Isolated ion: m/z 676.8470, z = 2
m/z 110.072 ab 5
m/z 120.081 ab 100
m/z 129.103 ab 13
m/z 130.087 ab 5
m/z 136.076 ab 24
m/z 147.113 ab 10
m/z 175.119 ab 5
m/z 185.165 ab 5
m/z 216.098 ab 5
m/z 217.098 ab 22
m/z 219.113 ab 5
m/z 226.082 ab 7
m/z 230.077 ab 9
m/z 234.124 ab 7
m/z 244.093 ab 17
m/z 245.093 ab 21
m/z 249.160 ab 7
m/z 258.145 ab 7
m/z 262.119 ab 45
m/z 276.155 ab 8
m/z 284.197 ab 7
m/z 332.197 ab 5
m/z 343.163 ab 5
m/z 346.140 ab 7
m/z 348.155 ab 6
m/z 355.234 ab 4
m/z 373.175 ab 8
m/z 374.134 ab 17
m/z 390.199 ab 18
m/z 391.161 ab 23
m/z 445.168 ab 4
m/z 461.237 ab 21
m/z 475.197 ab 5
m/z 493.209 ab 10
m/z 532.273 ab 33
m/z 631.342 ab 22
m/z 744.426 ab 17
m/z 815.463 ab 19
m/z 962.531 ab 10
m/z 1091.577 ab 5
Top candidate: FNEFALVAANEK
Match probability: 99%
Alternatives: nothing close
Theoretical neutral mass: 1351.6772 Da | Precursor mass error: +1.6 ppm | Matched intensity: 81% | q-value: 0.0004 | From protein: Mediator of RNA polymerase II transcription subunit 24 (LOC118277876, A0A2H1WYQ2) | Protein positions: 479-490 | Protein's organism: Spodoptera frugiperda | Precursor neutral mass: 1351.679 Da
Interpreted peaks: imm. F (120.08), y1-H2O (129.10), y1-NH3 (130.09), y1 (147.11), internal-NE-CO (216.10), internal-FA (219.11), internal-NE-H2O (226.08), a2 (234.12), internal-NE (244.09), b2-NH3 (245.09), y2-H2O (258.15), b2 (262.12), y2 (276.16), internal-ALV (284.20), internal-FAL (332.20), internal-EFA (348.16), internal-ALVA (355.23), y3-NH3 (373.18), b3-NH3 (374.13), y3 (390.20), b3 (391.16), y4 (461.24), y5 (532.27), y6 (631.34), y7 (744.43), y8 (815.46), y9 (962.53), y10 (1091.58)

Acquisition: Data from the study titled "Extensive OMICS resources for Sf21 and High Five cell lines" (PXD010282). The study covers Spodoptera frugiperda and Trichoplusia ni. Protease: trypsin. Fragment m/z values are singly charged equivalents where a charge could be assigned, and as recorded otherwise.